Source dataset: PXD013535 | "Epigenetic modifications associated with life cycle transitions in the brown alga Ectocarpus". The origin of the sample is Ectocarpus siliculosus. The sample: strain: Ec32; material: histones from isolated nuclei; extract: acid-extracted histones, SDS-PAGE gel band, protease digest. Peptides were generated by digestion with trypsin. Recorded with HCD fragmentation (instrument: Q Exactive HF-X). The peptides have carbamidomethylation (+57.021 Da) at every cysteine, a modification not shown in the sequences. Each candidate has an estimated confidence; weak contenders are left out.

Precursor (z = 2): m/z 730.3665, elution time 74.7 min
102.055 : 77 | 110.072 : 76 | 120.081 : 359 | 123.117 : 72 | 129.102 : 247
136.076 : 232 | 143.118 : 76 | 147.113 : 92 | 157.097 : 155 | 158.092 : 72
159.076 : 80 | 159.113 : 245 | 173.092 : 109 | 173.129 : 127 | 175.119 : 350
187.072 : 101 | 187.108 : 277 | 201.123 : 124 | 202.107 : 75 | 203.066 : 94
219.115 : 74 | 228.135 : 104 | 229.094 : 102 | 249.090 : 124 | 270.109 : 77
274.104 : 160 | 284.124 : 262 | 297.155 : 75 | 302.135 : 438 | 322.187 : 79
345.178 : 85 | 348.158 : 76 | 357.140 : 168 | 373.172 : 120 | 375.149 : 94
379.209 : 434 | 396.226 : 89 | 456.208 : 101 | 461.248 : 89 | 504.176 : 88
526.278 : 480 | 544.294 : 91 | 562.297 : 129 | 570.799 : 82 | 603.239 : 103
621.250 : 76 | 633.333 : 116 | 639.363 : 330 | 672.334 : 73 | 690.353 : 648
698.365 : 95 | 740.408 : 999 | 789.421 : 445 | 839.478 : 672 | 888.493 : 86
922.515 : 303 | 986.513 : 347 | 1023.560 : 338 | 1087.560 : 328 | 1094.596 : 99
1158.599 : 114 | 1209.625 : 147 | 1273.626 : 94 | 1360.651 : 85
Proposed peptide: VSDATM(ox)VTLFGFR - confident, 99%
PTMs: oxidation on M6 | Matched intensity: 71% | Bonds covered: 12 of 12 | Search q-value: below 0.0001 | Organism: Ectocarpus siliculosus | Measured neutral mass: 1458.718 Da
What each peak is:
mz,ion
740.408,y6
839.478,y7
526.278,y4
302.135,b3
379.209,y3
120.081,F immonium
175.119,y1
986.513,y8
1023.560,y9-CH4SO
639.363,y5
1087.560,y9
922.515,y8-CH4SO
187.108,b2
284.124,b3-H2O
159.113,a2
274.104,int(SDA)
1209.625,y11-CH4SO
173.129,int(VT-CO)
249.090,int(TM(ox))
201.123,int(VT)
373.172,b4
1158.599,y10
173.092,int(AT)
603.239,b6-H2O
456.208,b5-H2O
187.072,int(DA)
1094.596,y10-CH4SO
698.365,p-CH4SO^2
203.066,int(SD)
375.149,int(SDAT)
1273.626,y11
345.178,a4
1360.651,y12
570.799,y10-H2O^2
159.076,int(DA-CO)
322.187,y2
348.158,int(TM(ox)V)
621.250,b6
158.092,y1-NH3